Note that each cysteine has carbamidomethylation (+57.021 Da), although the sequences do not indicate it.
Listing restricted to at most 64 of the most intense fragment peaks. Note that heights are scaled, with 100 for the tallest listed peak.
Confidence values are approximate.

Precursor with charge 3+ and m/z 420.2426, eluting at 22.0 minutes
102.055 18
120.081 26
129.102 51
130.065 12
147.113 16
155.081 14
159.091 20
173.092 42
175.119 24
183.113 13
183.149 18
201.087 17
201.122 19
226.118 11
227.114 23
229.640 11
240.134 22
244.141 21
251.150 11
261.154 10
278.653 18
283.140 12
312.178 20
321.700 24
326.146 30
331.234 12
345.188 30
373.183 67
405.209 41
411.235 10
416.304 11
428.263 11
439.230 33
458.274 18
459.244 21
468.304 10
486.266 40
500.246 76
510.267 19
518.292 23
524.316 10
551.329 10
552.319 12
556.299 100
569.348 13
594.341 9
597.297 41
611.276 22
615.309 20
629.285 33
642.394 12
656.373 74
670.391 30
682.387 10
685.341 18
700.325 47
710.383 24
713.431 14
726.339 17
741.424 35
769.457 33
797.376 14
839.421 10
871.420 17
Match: ASLRELALGSNK [90%]
PTMs: none
Formula: C53H95N17O18
Calculated monoisotopic mass: 1257.7041 Da
Cleavages seen: 7 of 11
Neutral mass: 1257.706 Da
Stretches of unproven order: S2-R4, E5-L6, G9-S10
Peak labels:
immonium E	102.055
y1-H2O	129.102
y1	147.113
y2	261.154
y4	405.209
b4-NH3	411.235
b4	428.263
y5	518.292
y11^2	594.341
a6	642.394
b6	670.391
a7	713.431
b7	741.424

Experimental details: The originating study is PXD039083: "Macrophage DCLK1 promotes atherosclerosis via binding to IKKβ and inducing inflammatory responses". This one is from Homo sapiens. Sample conditions: strain: HEK293T; material: cell lysate immunoprecipitate; genotype: Flag-DCLK1 overexpression; extract: co-immunoprecipitation. Digestion enzyme: trypsin. The fragmentation method was HCD, and the measurements were made on Q Exactive Plus.